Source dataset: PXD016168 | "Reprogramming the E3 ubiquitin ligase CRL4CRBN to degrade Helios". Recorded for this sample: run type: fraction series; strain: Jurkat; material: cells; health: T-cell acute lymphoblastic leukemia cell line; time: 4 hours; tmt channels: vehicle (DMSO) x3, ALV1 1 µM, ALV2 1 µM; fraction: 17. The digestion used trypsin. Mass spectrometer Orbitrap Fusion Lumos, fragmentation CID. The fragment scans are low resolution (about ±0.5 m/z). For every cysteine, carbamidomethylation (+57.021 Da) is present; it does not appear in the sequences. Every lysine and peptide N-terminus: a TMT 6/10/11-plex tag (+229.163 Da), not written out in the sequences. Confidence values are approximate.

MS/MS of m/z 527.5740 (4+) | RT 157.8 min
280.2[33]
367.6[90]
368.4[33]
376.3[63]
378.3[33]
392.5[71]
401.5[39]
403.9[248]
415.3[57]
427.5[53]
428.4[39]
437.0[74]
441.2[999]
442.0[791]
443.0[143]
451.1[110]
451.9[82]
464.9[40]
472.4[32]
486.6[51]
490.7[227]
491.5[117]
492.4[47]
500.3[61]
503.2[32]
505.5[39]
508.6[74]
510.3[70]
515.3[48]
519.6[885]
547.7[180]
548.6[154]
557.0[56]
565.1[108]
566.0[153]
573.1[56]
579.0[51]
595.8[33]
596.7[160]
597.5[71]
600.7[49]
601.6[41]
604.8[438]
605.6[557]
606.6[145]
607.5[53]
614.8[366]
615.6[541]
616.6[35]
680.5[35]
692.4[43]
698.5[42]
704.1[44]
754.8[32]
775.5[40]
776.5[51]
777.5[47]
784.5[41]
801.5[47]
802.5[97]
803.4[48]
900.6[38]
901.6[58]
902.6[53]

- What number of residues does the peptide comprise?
  It has 12 residues.

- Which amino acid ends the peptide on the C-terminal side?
  The residue is lysine (K).

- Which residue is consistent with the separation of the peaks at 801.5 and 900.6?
  The gap equals 99.1 and corresponds to valine (V), which has a residue mass of 99.1.

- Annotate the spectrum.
  y1 = 376.3, y2^2+ = 367.6, y4^2+ = 490.7, y5^2+ = 547.7, y6^2+ = 604.8, b2 = 472.4, b5 = 801.5, b6 = 900.6, b6^2+ = 451.1, b8^2+ = 565.1, b9^2+ = 614.8, b9-18^2+ = 605.6

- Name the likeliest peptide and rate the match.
  ELLDTVNNVFKK (99%)